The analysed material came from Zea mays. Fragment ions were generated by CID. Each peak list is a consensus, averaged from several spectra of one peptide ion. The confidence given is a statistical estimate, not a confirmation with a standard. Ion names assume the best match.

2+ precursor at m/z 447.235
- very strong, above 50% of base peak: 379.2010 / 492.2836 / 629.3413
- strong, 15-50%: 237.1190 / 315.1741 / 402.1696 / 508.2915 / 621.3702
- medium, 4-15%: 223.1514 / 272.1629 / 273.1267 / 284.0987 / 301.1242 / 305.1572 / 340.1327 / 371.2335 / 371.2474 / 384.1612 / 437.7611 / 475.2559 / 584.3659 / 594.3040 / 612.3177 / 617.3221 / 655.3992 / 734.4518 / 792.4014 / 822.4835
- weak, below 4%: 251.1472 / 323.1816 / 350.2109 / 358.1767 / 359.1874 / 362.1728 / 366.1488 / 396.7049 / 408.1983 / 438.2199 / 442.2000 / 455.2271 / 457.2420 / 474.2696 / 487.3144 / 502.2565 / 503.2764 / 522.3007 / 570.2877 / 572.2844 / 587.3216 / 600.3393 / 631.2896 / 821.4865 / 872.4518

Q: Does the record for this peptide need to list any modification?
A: No reportable modification.

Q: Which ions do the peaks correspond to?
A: 379.2010 -> y3 +GFR, 492.2836 -> y4 +L, 629.3413 -> y5 +H, 315.1741 -> y5++, 792.4014 -> y6 +Y, 396.7049 -> y6++, 402.1696 -> b3 +TYH, 305.1572 -> y2-NH3, 362.1728 -> y3-NH3, 474.2696 -> y4-H2O, 475.2559 -> y4-NH3, 612.3177 -> y5-NH3, 384.1612 -> b3-H2O, 237.1190 -> a2, 438.2199 -> precursor-H2O++, 223.1514 -> int. HL-CO, 251.1472 -> int. HL, 273.1267 -> int. YH-CO, 301.1242 -> int. YH, 455.2271 -> int. HLGF

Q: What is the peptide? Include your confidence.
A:
1. TYHLGFR (prob. 0.99)

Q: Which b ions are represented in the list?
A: b3.